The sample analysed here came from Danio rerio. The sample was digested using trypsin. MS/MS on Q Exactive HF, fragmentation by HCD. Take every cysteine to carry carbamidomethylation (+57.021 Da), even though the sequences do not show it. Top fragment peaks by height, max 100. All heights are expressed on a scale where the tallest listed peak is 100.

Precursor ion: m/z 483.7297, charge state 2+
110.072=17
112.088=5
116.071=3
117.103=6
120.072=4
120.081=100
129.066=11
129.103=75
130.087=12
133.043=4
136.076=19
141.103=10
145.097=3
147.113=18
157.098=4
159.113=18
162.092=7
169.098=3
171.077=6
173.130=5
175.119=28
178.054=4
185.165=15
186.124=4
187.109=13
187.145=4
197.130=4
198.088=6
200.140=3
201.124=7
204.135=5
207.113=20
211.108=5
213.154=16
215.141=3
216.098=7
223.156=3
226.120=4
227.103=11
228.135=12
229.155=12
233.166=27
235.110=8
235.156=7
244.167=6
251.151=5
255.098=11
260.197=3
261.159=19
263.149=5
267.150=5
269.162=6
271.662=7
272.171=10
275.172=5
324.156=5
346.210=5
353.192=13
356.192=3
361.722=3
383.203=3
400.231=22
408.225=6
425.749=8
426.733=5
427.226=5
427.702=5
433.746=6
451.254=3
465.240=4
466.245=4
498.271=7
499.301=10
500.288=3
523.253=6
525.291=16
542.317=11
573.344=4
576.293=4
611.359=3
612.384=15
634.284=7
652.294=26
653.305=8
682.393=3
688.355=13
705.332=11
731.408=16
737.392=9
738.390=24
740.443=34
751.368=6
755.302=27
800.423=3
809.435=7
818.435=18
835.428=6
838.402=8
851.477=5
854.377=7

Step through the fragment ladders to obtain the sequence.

The precursor has m/z 483.7297 and charge 2+, which gives a neutral mass of 965.445 Da.

y fragments, read from the C-terminus, starting with one water and one proton (19.018):
y1 147.113: +128.095 = K
y2 261.159: +114.046 = N
y3 408.225: +147.066 = F
y4 523.253: +115.028 = D
y5 652.294: +129.041 = E
y6 751.368: +99.074 = V
y7 838.402: +87.034 = S
Beyond the last y ion, up to the whole peptide (MH+): 128.05 = a gap (could be Q, or A + G, in either order)

b ladder, read from the N-terminal end, beginning with a proton (1.007):
b? 129.066: +128.059 = a gap (could be Q, or A + G, in either order)
b? 216.098: +87.032 = S

These steps get as far as [128.059 Da]SVEDFNK, leaving the gaps open.

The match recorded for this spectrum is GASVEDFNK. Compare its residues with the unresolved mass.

128.059: GA, 128.059 by calculation
Its calculated mass is 965.445 Da, and the precursor gives 965.445.

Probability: 0.99
Labelled peaks: 147.113 y1 +K, 261.159 y2 +N, 408.225 y3 +F, 523.253 y4 +D, 652.294 y5 +E, 751.368 y6 +V, 838.402 y7 +S, 129.066 b2 +GA, 216.098 b3 +S, 129.103 y1-H2O, 130.087 y1-NH3, 634.284 y5-H2O, 198.088 b3-H2O, 120.081 Imm-F